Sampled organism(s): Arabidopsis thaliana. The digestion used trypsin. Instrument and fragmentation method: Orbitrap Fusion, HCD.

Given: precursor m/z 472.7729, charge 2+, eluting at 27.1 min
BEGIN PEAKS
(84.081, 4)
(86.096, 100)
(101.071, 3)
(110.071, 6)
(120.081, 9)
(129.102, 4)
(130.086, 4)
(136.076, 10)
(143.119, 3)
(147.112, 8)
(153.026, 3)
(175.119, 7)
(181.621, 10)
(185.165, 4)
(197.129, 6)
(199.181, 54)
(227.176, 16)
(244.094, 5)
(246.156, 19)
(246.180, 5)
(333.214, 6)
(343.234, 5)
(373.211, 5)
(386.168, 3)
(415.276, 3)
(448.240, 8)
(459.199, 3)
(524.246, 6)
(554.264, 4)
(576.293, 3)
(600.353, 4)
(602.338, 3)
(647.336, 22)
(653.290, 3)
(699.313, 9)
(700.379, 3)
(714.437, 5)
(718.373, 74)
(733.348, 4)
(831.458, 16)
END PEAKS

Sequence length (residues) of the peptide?
A total of 9 residues.

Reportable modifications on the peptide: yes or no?
No.

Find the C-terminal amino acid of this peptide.
K, lysine.

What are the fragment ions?
ion	m/z
y1	147.112
y2	246.180
y3	333.214
y4	448.240
y6	647.336
y7	718.373
y8	831.458
b2	227.176
y1-H2O	129.102
y1-NH3	130.086
a2	199.181
int QD	244.094
int AAQD	386.168
immonium K-NH3	84.081
immonium L/I	86.096
immonium Q	101.071

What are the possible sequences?
ILAAQDSVK (prob. 0.99)

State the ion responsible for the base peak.
Ion: immonium L/I. m/z: 86.096. Corresponds to the immonium ion of leucine or isoleucine.

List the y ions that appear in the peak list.
y1, y2, y3, y4, y6, y7 and y8.

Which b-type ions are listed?
b2.

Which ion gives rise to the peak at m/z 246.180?
Ion: y2. m/z: 246.180. Corresponds to the last 2 residues (VK), charge 1+.